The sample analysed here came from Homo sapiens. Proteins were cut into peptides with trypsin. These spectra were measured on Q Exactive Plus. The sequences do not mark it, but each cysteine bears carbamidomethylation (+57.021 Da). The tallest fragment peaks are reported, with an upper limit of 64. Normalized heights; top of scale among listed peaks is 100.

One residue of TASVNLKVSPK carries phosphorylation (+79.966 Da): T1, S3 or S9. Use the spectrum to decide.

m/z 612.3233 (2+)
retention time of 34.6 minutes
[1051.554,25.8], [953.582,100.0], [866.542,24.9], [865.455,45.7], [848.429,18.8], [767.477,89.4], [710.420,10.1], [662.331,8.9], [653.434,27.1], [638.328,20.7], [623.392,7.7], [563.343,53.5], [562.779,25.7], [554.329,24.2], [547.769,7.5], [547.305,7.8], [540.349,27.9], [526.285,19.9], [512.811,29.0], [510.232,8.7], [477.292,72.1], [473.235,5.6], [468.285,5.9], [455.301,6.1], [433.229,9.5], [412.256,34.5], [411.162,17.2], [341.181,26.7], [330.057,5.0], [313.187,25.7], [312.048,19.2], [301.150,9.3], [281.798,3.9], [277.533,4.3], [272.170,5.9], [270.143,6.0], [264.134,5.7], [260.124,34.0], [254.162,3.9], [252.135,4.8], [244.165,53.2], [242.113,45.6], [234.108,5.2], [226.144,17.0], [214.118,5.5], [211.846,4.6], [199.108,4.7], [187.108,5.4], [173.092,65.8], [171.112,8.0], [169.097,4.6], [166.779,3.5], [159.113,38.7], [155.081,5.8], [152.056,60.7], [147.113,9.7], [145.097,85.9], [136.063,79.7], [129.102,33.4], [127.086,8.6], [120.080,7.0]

b(3) at 260.124, y(5) at 638.328 and y(7) at 865.455: consistent with S9, not with S3. When tested against b(2) at 173.092, b(3) at 260.124 and y(7) at 865.455, the placement at S9 holds and the placement at T1 does not. The site is S9: TASVNLKVS[Phospho]PK.

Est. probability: 99%
Interpreted peaks:
y(1) 147.113
y(2) 244.165
y(3) 411.162
y(4) 510.232
y(5) 638.328
y(7) 865.455
y(7)++ 433.229
y(9) 1051.554
y(9)++ 526.285
b(2) 173.092
b(3) 260.124
b(5) 473.235
y(1)-H2O 129.102
y(3)-H3PO4 313.187
y(4)-H3PO4 412.256
y(5)-H3PO4 540.349
y(6)-H3PO4 653.434
y(7)-H3PO4 767.477
y(7)-NH3 848.429
y(8)-H3PO4 866.542
y(9)-H3PO4 953.582
y(9)-H3PO4++ 477.292
y(10)-H3PO4++ 512.811
b(2)-H2O 155.081
b(3)-H2O 242.113
b(4)-H2O 341.181
a(2) 145.097
int(SV-CO) 159.113
int(SV-H2O) 169.097
int(SV) 187.108
int(VN) 214.118
int(SVN) 301.150
int(VNLK) 455.301